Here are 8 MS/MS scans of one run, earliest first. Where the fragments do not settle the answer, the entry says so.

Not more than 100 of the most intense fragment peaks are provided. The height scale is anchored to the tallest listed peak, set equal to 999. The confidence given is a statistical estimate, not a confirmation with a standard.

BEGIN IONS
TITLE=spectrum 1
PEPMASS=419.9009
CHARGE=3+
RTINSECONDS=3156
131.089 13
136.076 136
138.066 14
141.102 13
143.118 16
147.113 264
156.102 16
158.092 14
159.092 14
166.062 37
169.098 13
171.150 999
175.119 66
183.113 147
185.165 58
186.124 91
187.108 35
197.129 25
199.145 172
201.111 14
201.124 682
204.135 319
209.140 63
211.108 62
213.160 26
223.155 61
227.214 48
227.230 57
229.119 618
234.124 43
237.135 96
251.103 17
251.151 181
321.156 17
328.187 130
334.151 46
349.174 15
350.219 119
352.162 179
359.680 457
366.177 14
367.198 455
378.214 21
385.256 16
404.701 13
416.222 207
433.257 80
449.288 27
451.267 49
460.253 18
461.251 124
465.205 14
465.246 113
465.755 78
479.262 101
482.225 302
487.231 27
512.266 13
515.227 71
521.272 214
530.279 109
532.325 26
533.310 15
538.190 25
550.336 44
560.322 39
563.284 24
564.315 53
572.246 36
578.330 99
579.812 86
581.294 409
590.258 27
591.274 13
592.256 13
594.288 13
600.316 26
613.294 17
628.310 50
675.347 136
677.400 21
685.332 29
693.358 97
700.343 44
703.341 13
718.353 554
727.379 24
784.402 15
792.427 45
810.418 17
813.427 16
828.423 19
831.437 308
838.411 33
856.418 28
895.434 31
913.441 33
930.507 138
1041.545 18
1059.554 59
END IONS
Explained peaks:
y1 +K 147.113
y2 +G 204.135
y3 +Y 367.198
y4 +D 482.225
y5 +V 581.294
y6 +H 718.353
y6^2+ 359.680
y7 +L 831.437
y7^2+ 416.222
y8 +V 930.507
y8^2+ 465.755
y9 +E 1059.554
y9^2+ 530.279
y10^2+ +V 579.812
b2 +VV 199.145
b3 +E 328.187
b6 +VLH 677.400
y2-H2O 186.124
y2-NH3 187.108
y5-H2O 563.284
y6-H2O 700.343
y7-H2O 813.427
y9-H2O 1041.545
y9-H2O^2+ 521.272
a2 171.150
internal VL-CO 185.165
internal VE-CO 201.124
internal HV-CO 209.140
internal VE-H2O 211.108
internal VL 213.160
internal LH-CO 223.155
internal VE 229.119
internal HV 237.135
internal LH 251.151
internal VLH 350.219
internal HVD 352.162
internal VLHV 449.288
internal LHVD 465.246
internal EVLH 479.262
internal HVDY 515.227
immonium Y 136.076
Suggested sequence: VVEVLHVDYGK (near certain, 99%)
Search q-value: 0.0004 | Neutral mass: 1256.681 Da | Peptide ends: one end was not made by the enzyme

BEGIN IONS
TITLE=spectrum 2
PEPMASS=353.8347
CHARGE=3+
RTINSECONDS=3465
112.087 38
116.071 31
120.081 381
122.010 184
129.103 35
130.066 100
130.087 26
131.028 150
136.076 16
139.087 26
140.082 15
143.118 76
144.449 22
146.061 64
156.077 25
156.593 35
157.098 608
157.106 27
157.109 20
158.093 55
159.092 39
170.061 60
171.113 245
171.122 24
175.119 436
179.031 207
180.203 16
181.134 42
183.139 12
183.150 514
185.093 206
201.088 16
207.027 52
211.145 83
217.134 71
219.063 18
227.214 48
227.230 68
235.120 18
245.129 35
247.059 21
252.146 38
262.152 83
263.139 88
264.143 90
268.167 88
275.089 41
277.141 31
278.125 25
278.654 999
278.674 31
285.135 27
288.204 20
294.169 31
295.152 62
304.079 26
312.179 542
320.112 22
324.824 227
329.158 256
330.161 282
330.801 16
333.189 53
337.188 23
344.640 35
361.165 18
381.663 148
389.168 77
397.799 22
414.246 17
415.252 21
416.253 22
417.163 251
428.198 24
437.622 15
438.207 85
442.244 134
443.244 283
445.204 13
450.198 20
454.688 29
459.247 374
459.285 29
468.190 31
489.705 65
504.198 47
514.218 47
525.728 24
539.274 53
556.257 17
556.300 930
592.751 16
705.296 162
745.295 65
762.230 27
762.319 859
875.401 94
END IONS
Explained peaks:
y1 +R 175.119
y2 +H 312.179
y2^2+ 156.593
y3 +F 459.247
y4 +P 556.300
y4^2+ 278.654
y5 +C[+45.9877] 705.296
y6 +G 762.319
y6^2+ 381.663
y7 +I 875.401
y7^2+ 438.207
y8^3+ +P 324.824
b2 +SP 185.093
b5 +IGC[+45.9877] 504.198
y1-H2O 157.109
y1-NH3 158.093
y2-H2O 294.169
y2-NH3 295.152
y4-NH3 539.274
y5-NH3^2+ 344.640
y6-NH3 745.295
b4-H2O 337.188
a2 157.098
internal IG-CO 143.118
internal IG 171.113
internal GC[+45.9877]-CO 179.031
internal PI-CO 183.150
internal GC[+45.9877] 207.027
internal PI 211.145
internal PF-CO 217.134
internal C[+45.9877]P-CO 219.063
internal PF 245.129
internal C[+45.9877]P 247.059
internal PIG 268.167
internal FH 285.135
internal GC[+45.9877]P 304.079
internal IGC[+45.9877] 320.112
internal PIGC[+45.9877] 417.163
internal PIGC[+45.9877]P 514.218
immonium R-NH3 112.087
immonium F 120.081
Suggested sequence: SPIGC[+45.9877]PFHR (very likely, 90%)
Protein's organism: Danio rerio | Neutral mass: 1058.482 Da

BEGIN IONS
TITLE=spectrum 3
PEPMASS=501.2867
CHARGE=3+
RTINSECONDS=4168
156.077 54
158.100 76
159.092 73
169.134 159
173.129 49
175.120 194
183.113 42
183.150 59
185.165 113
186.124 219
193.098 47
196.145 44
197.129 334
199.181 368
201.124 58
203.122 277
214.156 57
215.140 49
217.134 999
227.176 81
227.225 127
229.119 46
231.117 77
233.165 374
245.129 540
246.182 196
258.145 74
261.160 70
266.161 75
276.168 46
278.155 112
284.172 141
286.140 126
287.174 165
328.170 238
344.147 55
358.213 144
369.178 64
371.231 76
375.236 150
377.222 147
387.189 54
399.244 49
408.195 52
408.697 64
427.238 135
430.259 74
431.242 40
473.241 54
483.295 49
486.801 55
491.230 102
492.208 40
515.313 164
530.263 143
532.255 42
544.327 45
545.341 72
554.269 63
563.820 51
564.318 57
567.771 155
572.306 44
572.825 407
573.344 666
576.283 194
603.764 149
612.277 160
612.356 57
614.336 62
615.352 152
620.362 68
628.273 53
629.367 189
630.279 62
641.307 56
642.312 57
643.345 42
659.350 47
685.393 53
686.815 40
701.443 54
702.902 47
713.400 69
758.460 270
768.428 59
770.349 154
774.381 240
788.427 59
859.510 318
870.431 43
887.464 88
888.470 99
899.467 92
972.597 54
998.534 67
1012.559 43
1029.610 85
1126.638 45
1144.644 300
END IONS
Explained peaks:
y3 +PNK 358.213
y4 +D 473.241
y5 +G 530.263
y6 +L 643.345
b2 +FL 261.160
b5 +VNV 573.344
b8 +SKA 859.510
b8^2+ 430.259
b9 +L 972.597
b9^2+ 486.801
b10 +G 1029.610
b10^2+ 515.313
b11 +D 1144.644
b11^2+ 572.825
b11-H2O 1126.638
b11-H2O^2+ 563.820
b11-NH3^2+ 564.318
b12-H2O^2+ 612.356
a2 233.165
internal LGD 286.140
internal SKA 287.174
Suggested sequence: FLVNVSKALGDPNK (long shot, 25%); alternatively other (likely, 75%)
Neutral mass: 1500.838 Da

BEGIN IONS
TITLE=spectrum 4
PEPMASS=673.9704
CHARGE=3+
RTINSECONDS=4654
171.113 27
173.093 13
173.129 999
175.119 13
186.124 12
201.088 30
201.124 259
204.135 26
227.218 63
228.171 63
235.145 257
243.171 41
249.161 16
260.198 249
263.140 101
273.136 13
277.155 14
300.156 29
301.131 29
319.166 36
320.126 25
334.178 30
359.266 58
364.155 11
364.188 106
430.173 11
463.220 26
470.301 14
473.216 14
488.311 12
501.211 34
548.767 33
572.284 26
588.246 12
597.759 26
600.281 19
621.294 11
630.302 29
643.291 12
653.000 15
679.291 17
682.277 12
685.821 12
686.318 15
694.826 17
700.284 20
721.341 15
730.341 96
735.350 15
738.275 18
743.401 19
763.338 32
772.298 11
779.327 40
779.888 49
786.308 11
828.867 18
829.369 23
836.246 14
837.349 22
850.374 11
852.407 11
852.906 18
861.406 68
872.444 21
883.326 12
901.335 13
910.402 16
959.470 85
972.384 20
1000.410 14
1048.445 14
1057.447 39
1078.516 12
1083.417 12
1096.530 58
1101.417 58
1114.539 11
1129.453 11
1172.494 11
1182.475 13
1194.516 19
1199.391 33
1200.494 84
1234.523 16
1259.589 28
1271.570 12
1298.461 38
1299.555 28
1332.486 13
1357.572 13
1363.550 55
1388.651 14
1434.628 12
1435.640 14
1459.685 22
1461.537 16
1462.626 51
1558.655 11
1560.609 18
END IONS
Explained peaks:
y2 +KL 260.198
y3 +V 359.266
y4 +E 488.311
y9 1057.447
y10 +H 1194.516
y10^2+ 597.759
y11 +Y 1357.572
y11^2+ 679.291
y13^2+ +AE 779.327
y14^2+ +V 828.867
y15^2+ +Y 910.402
b2 +SL 201.124
b3 +Y 364.188
y2-NH3 243.171
y4-H2O 470.301
y7-H3PO4 743.401
y8-H3PO4 872.444
y9-H3PO4 959.470
y10-H3PO4 1096.530
y10-H3PO4^2+ 548.767
y11-H3PO4 1259.589
y11-H3PO4^2+ 630.302
y12-H3PO4 1388.651
y12-H3PO4^2+ 694.826
y13-H3PO4 1459.685
y13-H3PO4^2+ 730.341
y15-H3PO4^2+ 861.406
b13-H3PO4 1434.628
a2 173.129
internal VA 171.113
internal AE-CO 173.093
internal AE 201.088
internal VK 228.171
internal YV-CO 235.145
internal LY-CO 249.161
internal YV 263.140
internal YH-CO 273.136
internal LY 277.155
internal VAE 300.156
internal YH 301.131
internal YVA 334.178
internal EYH 430.173
internal YVAE 463.220
internal AEYH 501.211
y14^2+ 13C 829.369
b13-H3PO4 13C 1435.640
Suggested sequence: SLYVAEYHSES(ph)GEEVKL (likely, 80%); alternatively SLYVAEYHS(ph)ESGEEVKL (long shot, 15%)
The fragments leave the site open.
Protein's organism: Danio rerio | Neutral mass: 2018.889 Da

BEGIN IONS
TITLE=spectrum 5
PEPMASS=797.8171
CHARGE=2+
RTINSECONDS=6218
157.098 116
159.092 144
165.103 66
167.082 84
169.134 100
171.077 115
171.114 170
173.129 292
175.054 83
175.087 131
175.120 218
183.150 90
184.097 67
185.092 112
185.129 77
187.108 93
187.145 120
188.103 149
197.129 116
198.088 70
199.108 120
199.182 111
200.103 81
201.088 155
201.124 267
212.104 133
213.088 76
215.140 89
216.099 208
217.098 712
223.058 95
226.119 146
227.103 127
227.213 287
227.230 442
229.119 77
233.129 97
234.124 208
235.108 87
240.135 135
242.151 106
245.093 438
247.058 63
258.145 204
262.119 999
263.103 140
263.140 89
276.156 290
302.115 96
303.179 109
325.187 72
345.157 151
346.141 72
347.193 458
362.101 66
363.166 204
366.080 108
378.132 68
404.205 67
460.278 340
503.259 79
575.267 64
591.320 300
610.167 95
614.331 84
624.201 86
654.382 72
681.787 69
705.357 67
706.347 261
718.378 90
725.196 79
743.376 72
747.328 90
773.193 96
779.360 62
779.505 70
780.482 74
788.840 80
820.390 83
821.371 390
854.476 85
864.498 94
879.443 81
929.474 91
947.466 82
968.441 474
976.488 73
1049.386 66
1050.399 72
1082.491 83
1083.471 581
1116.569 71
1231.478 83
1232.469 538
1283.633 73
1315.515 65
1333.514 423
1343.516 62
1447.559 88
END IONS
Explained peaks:
y2 +EK 276.156
y3 +A 347.193
y4 +L 460.278
y5 +M 591.320
y6 +N[+0.9840] 706.347
y7 +D 821.371
y8 +F 968.441
y9 +D 1083.471
y10 +C[+45.9877] 1232.469
y11 +T 1333.514
y12 +N 1447.559
b2 +FN 262.119
b3 +T 363.166
y2-H2O 258.145
y11-H2O 1315.515
b2-NH3 245.093
b3-H2O 345.157
b3-NH3 346.141
b5-NH3 610.167
a2 234.124
internal LA 185.129
internal NT-CO 188.103
internal NT-H2O 198.088
internal AE 201.088
internal NT 216.099
internal DF-CO 235.108
internal DF 263.103
internal DN[+0.9840]M 362.101
internal TC[+45.9877]D 366.080
internal DFD 378.132
Suggested sequence: FNTC[+45.9877]DFDN[+0.9840]MLAEK (very likely, 90%)
Protein's organism: Danio rerio | Neutral mass: 1593.620 Da

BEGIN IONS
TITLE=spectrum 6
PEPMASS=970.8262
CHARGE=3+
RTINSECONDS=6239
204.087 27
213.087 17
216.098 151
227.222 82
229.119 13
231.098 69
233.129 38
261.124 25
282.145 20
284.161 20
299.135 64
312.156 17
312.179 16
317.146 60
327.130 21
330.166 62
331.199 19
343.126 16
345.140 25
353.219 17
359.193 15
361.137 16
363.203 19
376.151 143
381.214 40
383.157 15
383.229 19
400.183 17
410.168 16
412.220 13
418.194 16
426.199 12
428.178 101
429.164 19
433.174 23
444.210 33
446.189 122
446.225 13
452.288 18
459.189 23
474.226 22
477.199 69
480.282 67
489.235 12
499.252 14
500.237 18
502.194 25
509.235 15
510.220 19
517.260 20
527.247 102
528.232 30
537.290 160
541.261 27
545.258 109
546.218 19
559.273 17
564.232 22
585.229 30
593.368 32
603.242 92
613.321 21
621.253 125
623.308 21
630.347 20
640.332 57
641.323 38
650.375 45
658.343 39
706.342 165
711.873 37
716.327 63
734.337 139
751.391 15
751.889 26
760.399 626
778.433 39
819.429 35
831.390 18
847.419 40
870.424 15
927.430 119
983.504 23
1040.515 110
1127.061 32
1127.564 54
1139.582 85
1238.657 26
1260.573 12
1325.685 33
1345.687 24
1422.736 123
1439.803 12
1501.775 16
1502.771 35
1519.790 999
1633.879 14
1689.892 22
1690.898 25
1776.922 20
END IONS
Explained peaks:
y2 +HR 312.179
y4 +PQ 537.290
y5 +L 650.375
y6 +Q 778.433
y7 +C[+45.9877] 927.430
y8 +I 1040.515
y9 +V 1139.582
y10 +V 1238.657
y11 +S 1325.685
y12 +P 1422.736
y12^2+ 711.873
y13 +P 1519.790
y13^2+ 760.399
y15 +GI 1689.892
y16 +S 1776.922
y20^2+ 1127.061
b2 +TN 216.098
b3 +T 317.146
b4 +E 446.189
b5 +V 545.258
b6 +L 658.343
y13-H2O 1501.775
y13-NH3 1502.771
y13-H2O^2+ 751.391
y13-NH3^2+ 751.889
b3-H2O 299.135
b4-H2O 428.178
b4-NH3 429.164
b5-H2O 527.247
b5-NH3 528.232
b6-H2O 640.332
b12-H2O 1260.573
a4 418.194
a5 517.260
a6 630.347
internal TE-H2O 213.087
internal EV 229.119
internal TE 231.098
internal PY-CO 233.129
internal PY 261.124
internal PPS 282.145
internal PSV 284.161
internal TEV-H2O 312.156
internal NTE-H2O 327.130
internal TEV 330.166
internal NTE 345.140
internal TSGI 359.193
internal DTSG 361.137
internal PYD 376.151
internal PPSV 381.214
internal PSVV 383.229
internal NTEV 444.210
internal PYDT 477.199
internal PPSVV 480.282
internal LPYD 489.235
internal PYDTS 564.232
internal PPSVVI 593.368
internal PYDTSG 621.253
y20^2+ 13C 1127.564
y15 13C 1690.898
Suggested sequence: TNTEVLPYDTSGIPPSVVIC[+45.9877]QLPQHR (toss-up, 40%); alternatively other (toss-up, 60%)
Neutral mass: 2909.457 Da

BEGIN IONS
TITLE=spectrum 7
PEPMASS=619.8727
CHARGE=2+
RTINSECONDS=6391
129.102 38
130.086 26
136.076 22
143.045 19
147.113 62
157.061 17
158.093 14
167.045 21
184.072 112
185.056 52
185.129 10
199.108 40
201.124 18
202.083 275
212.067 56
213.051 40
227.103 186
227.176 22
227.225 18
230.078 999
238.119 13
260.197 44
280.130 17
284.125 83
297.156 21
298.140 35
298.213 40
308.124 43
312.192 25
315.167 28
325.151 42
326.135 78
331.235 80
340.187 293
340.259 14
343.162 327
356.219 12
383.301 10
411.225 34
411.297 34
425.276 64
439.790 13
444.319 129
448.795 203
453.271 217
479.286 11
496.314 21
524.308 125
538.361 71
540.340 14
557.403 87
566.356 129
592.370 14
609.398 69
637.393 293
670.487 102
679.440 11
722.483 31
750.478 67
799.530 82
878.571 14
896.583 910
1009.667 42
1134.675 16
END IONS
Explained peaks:
y1 +K 147.113
y2 +L 260.197
y3 +A 331.235
y4 +L 444.319
y5 +L 557.403
y6 +I 670.487
y7 +E 799.530
y8 +P 896.583
y8^2+ 448.795
y9 +I 1009.667
b2 +ND 230.078
b3 +I 343.162
y1-H2O 129.102
y1-NH3 130.086
y8-H2O 878.571
y8-H2O^2+ 439.790
b2-H2O 212.067
b2-NH3 213.051
b3-H2O 325.151
b3-NH3 326.135
a2 202.083
a3 315.167
internal LA 185.129
internal PE-CO 199.108
internal PE 227.103
internal IL 227.176
internal LLA 298.213
internal IPE 340.187
internal ILL 340.259
internal EIL 356.219
internal ILLA 411.297
internal IPEI 453.271
internal PEILL 566.356
internal PEILLA 637.393
Suggested sequence: NDIPEILLALK (likely, 75%); alternatively other (long shot, 25%)
Neutral mass: 1237.731 Da

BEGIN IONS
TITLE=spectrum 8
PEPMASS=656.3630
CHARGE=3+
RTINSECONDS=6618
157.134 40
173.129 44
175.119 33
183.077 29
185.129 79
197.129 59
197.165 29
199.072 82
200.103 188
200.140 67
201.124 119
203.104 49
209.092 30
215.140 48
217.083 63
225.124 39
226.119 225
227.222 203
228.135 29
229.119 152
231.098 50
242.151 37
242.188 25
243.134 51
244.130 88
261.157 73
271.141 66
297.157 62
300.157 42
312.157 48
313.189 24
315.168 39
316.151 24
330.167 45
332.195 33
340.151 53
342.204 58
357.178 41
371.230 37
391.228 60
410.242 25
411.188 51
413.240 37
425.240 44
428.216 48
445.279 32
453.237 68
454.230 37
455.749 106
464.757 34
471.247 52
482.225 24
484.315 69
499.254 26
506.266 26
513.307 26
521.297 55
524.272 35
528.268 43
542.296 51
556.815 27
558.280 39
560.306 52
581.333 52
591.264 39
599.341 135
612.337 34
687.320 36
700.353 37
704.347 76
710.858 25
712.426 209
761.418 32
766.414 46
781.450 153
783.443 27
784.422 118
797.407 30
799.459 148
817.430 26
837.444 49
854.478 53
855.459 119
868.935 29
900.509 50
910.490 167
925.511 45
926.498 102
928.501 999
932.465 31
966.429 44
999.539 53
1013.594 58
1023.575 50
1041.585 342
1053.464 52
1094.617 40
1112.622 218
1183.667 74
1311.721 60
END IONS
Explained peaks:
y2 +NK 261.157
y3 +A 332.195
y4 +L 445.279
y5 +D 560.306
y7 +Q(-nh3)I 784.422
y8 +A 855.459
y9 +A 926.498
b2 +KL 242.188
b3 +E 371.230
b4 +L 484.315
b5 +D 599.341
b6 +L 712.426
b7 +S 799.459
b8 +E 928.501
b8^2+ 464.757
b9 +L 1041.585
b9^2+ 521.297
b10 +A 1112.622
b10^2+ 556.815
b11 +A 1183.667
y2-NH3 244.130
y3-NH3 315.168
y5-H2O 542.296
y7-H2O 766.414
y8-H2O 837.444
b5-H2O 581.333
b7-H2O 781.450
b7-H2O^2+ 391.228
b8-H2O 910.490
b8-H2O^2+ 455.749
b9-H2O 1023.575
b10-H2O 1094.617
a8 900.509
a9 1013.594
internal LA-CO 157.134
internal LS-CO 173.129
internal AQ(-nh3) 183.077
internal LA 185.129
internal Q(-nh3)I-CO 197.129
internal SE-H2O 199.072
internal LS 201.124
internal LE-CO 215.140
internal SE 217.083
internal Q(-nh3)I 225.124
internal LD 229.119
internal LE 243.134
internal DLA 300.157
internal LSE-H2O 312.157
internal DLS 316.151
internal LSE 330.167
internal Q(-nh3)ID 340.151
internal LDL 342.204
internal AQ(-nh3)ID 411.188
internal IDLA 413.240
internal Q(-nh3)IDL 453.237
internal LELD 471.247
Suggested sequence: KLELDLSELAAQ(-nh3)IDLANK (likely, 65%); alternatively other (long shot, 35%)
Neutral mass: 1966.067 Da

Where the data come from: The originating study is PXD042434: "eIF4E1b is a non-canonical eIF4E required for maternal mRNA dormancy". Sample organism: Danio rerio. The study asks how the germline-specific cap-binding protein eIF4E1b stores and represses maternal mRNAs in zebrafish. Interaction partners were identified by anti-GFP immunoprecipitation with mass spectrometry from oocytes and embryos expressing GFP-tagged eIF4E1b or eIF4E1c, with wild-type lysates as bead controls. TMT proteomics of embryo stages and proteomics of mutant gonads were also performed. The enzyme used for digestion was trypsin. Ions fragmented via HCD.